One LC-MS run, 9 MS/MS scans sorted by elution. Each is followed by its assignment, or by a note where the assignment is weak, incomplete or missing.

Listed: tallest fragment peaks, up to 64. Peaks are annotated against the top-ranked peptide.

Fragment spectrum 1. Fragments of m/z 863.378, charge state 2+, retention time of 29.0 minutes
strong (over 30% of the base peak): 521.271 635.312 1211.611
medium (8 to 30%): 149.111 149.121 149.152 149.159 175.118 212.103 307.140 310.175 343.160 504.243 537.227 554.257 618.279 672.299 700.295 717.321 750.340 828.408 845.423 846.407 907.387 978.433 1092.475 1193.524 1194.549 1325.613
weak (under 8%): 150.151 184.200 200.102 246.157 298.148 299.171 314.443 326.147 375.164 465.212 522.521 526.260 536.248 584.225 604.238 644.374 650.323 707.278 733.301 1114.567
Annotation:
907.387: y8
1193.524: y11
175.118: y1
978.433: y9
1092.475: y10
246.157: y2
707.278: y6
Candidate: LTSC(+57.02)ATNASIC(+57.02)GDEAR, 90%
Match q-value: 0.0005
Residues the ladder does not order: L1-A5, S9-I10, C11-E14

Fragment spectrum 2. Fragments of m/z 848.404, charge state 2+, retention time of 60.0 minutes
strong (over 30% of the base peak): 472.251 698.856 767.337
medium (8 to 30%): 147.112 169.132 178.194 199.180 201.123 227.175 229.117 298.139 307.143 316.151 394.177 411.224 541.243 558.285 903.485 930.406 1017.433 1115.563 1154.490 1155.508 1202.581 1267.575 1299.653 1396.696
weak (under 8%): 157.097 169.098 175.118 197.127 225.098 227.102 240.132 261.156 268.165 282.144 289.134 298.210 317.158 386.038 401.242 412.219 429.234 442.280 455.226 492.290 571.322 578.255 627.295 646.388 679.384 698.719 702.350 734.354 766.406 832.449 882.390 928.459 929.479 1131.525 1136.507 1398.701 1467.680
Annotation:
767.337: y6
1017.433: y8
316.151: b3
1154.490: y9
298.139: b3-H2O
307.143: y2
229.117: b2
411.224: b4-H2O
930.406: y7
394.177: y3
201.123: a2
147.112: y1
1267.575: y10
541.243: y4
766.406: b7
429.234: b4
401.242: a4
679.384: b6
929.479: b8
1467.680: y12
734.354: y12++
289.134: y2-H2O
Candidate: VESIIHSYPEFSC(+57.02)K, 99%
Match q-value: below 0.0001
Residues the ladder does not order: V1-E2, P9-E10

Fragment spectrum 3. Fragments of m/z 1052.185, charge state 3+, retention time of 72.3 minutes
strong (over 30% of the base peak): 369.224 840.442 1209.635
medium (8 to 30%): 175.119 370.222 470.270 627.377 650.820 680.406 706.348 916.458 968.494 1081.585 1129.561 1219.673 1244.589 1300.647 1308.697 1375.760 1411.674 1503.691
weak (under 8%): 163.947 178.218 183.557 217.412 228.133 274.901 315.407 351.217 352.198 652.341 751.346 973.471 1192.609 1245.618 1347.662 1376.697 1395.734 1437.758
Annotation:
369.224: y3
1209.635: y10
840.442: y7
680.406: y6
968.494: y8
1081.585: y9
175.119: y1
1308.697: y11
1503.691: b14
470.270: y4
1129.561: b11
627.377: b6
916.458: b8
1244.589: b12
1192.609: y10-NH3
352.198: y3-NH3
973.471: b9
228.133: internal-QV
Candidate: KVVSNVC(+57.02)EGGVDMQQSQVQLQC(+57.02)PLTPPR, 99%
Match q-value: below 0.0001
Residues the ladder does not order: K1-V6, C7-E8, G10-V11, M13-Q14, Q15-Q17, P23-L24

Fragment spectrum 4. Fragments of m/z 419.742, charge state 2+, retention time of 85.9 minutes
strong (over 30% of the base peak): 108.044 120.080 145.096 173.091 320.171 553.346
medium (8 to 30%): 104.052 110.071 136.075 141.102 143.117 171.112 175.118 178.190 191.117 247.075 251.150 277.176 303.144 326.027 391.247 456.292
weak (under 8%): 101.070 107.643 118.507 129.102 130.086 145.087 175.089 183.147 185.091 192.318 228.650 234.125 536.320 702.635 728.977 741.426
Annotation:
553.346: y5
175.118: y1
456.292: y4
277.176: y5++
228.650: y4++
536.320: y5-NH3
Candidate: DGLPALPR, 90%
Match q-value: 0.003
Residues the ladder does not order: D1-L3, A5-P7

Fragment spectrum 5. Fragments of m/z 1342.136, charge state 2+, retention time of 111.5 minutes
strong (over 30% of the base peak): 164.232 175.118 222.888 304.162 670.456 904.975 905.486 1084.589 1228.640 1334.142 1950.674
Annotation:
304.162: y2
1084.589: y9
1228.640: y11
175.118: y1
Candidate: TGDVQTASYC(+57.02)MLQGSPLDVLKDER, 60%; else something else, 40%

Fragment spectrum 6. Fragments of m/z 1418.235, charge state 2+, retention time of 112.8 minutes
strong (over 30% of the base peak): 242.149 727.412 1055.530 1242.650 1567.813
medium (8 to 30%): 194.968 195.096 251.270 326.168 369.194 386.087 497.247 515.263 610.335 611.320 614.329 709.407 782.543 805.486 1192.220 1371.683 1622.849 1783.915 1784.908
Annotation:
1242.650: y11
1567.813: y14
242.149: b2
727.412: b6
497.247: b4-H2O
1371.683: y12
610.335: b5-H2O
326.168: internal-VPE
1784.908: y16 isotope
611.320: b5-NH3
515.263: b4
1783.915: y16
709.407: b6-H2O
Candidate: IQWSIVPEVSEPVEPPKEDLTVSEK, 90%
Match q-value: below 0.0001
Residues the ladder does not order: I1-Q2, W3-S4, I5-V6, P7-V9, S10-E11, P12-V13, P15-K25

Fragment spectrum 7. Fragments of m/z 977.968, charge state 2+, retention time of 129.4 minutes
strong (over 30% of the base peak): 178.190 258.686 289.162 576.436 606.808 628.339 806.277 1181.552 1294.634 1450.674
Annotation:
1181.552: y10
628.339: y6
1294.634: y11
289.162: y3
Candidate: SSC(+57.02)VNILENFYPLEGGR, 90%
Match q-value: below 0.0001
Residues the ladder does not order: S1-I6, E8-Y11, P12-E14, G15-R17

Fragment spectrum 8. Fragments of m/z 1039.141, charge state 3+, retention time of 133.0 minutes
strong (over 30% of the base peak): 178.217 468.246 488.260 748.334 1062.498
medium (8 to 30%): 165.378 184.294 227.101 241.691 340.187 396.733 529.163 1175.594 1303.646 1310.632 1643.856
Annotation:
1062.498: y9
748.334: y6
488.260: y4
468.246: internal-PELQ
227.101: internal-PE
1175.594: y10
340.187: internal-PEL
1303.646: y11
Candidate: EEVLQYC(+57.02)QEMYPELQITNVMEANQR, 60%; else something else, 40%

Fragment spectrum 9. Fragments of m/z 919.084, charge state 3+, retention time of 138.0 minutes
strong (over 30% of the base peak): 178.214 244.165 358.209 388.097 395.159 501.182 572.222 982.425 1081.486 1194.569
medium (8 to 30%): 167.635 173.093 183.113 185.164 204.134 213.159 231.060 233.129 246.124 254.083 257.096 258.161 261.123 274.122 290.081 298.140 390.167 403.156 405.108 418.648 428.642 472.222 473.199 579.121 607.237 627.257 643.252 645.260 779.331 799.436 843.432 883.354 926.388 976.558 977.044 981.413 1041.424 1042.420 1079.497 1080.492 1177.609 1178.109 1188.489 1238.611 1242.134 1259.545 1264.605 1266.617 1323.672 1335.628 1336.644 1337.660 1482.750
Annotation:
1188.489: y10
204.134: y2
1259.545: y11
779.331: y7
298.140: b3-H2O
1042.420: y9 isotope
926.388: y8
390.167: y7++
1041.424: y9
843.432: b8
246.124: y5++
Candidate: LDSVESVLPYEYTAFDFC(+57.02)QASEGK, 90%
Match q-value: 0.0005
Residues the ladder does not order: L1-L8, P9-T13, C18-Q19, A20-E22, G23-K24

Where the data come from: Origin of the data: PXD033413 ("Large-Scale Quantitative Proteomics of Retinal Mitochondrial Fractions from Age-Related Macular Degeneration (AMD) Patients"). The sample was sourced from Homo sapiens. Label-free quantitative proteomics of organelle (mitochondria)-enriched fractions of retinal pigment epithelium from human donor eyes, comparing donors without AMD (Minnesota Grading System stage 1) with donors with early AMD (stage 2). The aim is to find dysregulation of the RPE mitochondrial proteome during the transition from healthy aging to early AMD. The protease here was trypsin. MS/MS acquired on Orbitrap Fusion Lumos.